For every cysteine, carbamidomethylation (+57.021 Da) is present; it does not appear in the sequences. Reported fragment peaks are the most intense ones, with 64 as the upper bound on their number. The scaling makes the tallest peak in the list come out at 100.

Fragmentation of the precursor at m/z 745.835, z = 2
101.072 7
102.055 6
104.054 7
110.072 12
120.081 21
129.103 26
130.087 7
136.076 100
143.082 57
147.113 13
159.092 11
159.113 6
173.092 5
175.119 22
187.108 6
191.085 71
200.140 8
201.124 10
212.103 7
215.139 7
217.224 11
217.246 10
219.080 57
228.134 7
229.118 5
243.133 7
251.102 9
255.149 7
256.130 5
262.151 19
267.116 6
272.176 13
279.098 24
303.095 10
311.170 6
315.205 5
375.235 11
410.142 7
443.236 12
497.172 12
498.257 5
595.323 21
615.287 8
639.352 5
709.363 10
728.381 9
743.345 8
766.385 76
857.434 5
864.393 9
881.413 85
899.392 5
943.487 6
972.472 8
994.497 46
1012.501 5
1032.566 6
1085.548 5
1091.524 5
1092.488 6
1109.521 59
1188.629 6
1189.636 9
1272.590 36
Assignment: SMYDLDGNGYISR
Confidence: 0.99
Monoisotopic mass: 1489.6507 Da
Bonds covered: 10 of 12
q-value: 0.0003
Order not fixed by the main ion series: S1-M2, G9-Y10
Marked peaks: 175.119: y1, 262.151: y2, 375.235: y3, 595.323: y5, 709.363: y6, 766.385: y7, 881.413: y8, 994.497: y9, 1109.521: y10, 1272.590: y11, 219.080: b2, 497.172: b4, 864.393: y8-17, 1092.488: y10-17, 191.085: a2, 201.124: int. IS, 229.118: int. DL, 251.102: int. YD-28, 279.098: int. YD, 410.142: int. MYD, 104.054: imm(M), 136.076: imm(Y)

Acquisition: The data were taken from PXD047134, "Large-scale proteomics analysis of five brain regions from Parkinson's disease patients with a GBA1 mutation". Sampled organism(s): Homo sapiens. Sample details: material: brain tissue; clinical group: idiopathic Parkinson's disease. The sample was digested using trypsin. The measurements used Q Exactive HF as the mass spectrometer and HCD for fragmentation.